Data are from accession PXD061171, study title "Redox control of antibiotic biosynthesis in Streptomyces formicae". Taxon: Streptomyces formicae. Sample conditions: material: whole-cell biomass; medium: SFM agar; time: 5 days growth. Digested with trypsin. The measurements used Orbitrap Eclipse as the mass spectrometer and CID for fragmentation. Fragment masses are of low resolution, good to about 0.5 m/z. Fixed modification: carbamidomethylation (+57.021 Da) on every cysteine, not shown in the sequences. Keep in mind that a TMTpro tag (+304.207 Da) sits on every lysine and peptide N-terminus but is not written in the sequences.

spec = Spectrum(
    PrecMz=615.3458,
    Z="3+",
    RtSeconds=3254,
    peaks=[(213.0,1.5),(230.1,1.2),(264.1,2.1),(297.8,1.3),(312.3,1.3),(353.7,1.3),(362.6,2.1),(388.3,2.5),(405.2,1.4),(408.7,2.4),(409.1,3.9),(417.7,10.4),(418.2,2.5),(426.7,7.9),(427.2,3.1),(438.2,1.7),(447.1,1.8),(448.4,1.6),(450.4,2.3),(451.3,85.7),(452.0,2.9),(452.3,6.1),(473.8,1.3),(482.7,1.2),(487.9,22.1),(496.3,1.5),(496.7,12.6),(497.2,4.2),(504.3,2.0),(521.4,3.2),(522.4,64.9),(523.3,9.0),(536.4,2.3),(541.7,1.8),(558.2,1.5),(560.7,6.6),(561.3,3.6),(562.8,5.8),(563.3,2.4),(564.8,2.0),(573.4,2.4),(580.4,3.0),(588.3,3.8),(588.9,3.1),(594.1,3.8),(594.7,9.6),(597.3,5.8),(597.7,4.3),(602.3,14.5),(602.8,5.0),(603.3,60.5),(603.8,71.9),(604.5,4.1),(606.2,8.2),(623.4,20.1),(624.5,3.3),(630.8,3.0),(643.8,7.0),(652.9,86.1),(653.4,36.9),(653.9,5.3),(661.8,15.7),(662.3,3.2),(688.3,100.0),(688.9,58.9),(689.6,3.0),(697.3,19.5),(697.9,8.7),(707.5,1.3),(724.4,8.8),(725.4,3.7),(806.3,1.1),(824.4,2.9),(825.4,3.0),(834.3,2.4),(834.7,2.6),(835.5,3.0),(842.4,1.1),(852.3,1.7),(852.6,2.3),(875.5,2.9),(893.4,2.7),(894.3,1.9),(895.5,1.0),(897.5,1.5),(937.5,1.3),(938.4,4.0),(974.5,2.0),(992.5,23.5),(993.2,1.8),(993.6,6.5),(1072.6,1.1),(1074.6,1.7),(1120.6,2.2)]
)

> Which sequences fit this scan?
GTLDDSVQTTAK (prob. 99%)

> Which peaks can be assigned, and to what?
b11-H2O²⁺ 688.3, b10-H2O²⁺ 652.9, y1 451.3, y2 522.4, b7 992.5, b7-H2O²⁺ 487.9, y3 623.4, b11²⁺ 697.3, b10²⁺ 661.8, b9-H2O²⁺ 602.3, b7²⁺ 496.7, y2 13C 523.3, y4 724.4, y5²⁺ 426.7, y4 13C 725.4, y3 13C 624.5, y5-NH3 835.5, b6-H2O 875.5, b6 893.4, y5 852.6, b8 1120.6, b6 13C 894.3

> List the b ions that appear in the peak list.
b6, b7, b8, b10 and b11.